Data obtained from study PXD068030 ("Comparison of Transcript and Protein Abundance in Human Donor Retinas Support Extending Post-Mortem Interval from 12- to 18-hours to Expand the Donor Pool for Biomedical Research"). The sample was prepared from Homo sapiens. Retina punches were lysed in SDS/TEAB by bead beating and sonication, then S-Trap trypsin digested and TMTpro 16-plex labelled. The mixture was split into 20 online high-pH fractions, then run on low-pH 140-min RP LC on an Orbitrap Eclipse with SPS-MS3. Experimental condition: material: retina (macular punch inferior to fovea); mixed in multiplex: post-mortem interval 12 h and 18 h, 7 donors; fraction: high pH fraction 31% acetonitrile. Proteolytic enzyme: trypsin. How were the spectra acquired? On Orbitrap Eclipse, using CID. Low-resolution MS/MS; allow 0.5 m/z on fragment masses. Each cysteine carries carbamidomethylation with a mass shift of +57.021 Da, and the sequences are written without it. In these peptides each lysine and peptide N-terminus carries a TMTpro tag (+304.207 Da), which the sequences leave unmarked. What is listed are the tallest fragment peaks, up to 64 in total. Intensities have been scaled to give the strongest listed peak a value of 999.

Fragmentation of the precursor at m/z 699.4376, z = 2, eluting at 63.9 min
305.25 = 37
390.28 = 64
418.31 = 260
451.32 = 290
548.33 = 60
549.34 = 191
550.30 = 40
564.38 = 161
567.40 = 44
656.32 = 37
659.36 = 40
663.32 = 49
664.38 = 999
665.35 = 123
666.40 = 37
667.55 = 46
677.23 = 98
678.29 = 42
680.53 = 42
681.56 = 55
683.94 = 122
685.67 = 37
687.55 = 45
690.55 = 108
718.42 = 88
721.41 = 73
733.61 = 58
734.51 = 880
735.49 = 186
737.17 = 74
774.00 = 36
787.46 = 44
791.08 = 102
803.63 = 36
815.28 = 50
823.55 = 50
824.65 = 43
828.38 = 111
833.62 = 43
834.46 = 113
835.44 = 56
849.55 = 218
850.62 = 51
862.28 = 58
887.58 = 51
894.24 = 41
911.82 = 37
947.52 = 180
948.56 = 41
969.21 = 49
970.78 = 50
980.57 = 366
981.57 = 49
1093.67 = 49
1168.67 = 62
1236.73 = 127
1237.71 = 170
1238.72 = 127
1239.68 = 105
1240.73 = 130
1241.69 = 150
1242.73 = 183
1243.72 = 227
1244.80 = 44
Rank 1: MEVAVLK, probability 95%
Molecular formula: C51[13C]14H114N10[15N]4O16S; Monoisotopic mass: 1396.8609 Da; Error: -0.2 ppm; Intensity explained: 39%; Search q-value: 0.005; Observed mass: 1396.861 Da
Interpreted peaks:
451.32 → y1
564.38 → y2
734.51 → y4
833.62 → y5
664.38 → b3
834.46 → b5
947.52 → b6
690.55 → parent-H2O(2+)
665.35 → b3+i
835.44 → b5+i
948.56 → b6+i